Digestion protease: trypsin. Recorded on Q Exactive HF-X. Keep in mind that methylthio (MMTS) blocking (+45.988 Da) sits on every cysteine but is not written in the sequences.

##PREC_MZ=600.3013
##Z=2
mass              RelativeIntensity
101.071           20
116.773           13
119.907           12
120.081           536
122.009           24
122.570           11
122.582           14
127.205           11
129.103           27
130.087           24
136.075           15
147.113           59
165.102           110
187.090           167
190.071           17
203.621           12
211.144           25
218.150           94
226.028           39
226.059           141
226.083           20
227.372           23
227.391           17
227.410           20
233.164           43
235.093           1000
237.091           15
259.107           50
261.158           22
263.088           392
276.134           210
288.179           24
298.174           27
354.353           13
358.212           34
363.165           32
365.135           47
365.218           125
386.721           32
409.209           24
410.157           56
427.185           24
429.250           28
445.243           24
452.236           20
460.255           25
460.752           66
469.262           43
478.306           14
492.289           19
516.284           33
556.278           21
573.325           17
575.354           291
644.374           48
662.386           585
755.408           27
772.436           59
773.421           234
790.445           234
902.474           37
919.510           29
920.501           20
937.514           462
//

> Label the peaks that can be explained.
147.113 y1+, 218.150 y2+, 365.218 y3+, 478.306 y4+, 575.354 y5+, 288.179 y5++, 662.386 y6+, 790.445 y7+, 937.514 y8+, 469.262 y8++, 263.088 b2+, 410.157 b3+, 129.103 y1-H2O+, 130.087 y1-NH3+, 644.374 y6-H2O+, 772.436 y7-H2O+, 773.421 y7-NH3+, 386.721 y7-H2O++, 919.510 y8-H2O+, 460.255 y8-H2O++, 460.752 y8-NH3++, 122.009 a1+, 235.093 a2+, 211.144 PL internal, 233.164 LF-CO internal, 261.158 LF internal, 276.134 FQ internal, 298.174 SPL internal, 358.212 PLF internal, 363.165 FQS internal, 429.250 PLFA internal, 445.243 SPLF internal, 101.071 imm(Q), 120.081 imm(F)

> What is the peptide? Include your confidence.
1. CLFQSPLFAK (prob. 0.99)